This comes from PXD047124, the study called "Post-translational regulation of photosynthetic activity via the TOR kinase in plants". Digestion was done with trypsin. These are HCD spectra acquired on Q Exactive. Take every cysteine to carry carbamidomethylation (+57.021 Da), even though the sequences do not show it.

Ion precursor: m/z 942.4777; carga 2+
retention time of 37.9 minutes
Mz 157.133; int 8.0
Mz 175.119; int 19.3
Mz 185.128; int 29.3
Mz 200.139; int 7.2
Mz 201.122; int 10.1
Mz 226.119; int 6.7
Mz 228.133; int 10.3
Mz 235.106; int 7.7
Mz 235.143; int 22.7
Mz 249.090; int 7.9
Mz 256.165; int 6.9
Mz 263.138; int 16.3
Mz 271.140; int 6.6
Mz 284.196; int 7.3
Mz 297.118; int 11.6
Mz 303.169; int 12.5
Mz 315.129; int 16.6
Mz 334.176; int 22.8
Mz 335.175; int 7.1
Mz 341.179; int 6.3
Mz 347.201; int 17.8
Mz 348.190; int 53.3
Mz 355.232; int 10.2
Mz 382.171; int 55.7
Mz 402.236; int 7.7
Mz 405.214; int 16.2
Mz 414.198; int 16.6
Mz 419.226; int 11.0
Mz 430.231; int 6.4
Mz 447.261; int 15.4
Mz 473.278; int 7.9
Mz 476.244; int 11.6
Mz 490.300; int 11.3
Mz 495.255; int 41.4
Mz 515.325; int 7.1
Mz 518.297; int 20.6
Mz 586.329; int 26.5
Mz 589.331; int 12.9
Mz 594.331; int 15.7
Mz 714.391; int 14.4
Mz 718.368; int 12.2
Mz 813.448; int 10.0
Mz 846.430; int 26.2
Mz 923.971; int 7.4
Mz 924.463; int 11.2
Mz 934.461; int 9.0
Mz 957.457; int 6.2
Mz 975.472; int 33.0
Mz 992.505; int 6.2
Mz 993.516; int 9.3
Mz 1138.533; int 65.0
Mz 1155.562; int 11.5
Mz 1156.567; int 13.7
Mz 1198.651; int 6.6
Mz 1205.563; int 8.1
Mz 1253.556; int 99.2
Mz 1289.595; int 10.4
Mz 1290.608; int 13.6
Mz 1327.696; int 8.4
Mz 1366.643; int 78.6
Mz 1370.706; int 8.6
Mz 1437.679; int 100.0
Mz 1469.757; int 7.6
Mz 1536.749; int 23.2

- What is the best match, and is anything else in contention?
  LAYVALDYEQELETAR (very high, 99%)

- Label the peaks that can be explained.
  a_2	157.133
y_1	175.119
b_2	185.128
internal-AY	235.106
internal-YV-CO	235.143
internal-YV	263.138
internal-VAL	284.196
internal-AYV	334.176
y_3	347.201
b_3	348.190
internal-AYVA	405.214
b_4	447.261
y_4	476.244
a_5	490.300
b_5	518.297
y_5	589.331
y_6	718.368
y_7	846.430
y_8-H2O	957.457
y_8	975.472
y_9	1138.533
y_10	1253.556
y_11	1366.643
y_12	1437.679
y_13	1536.749

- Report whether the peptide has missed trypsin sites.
  No missed sites.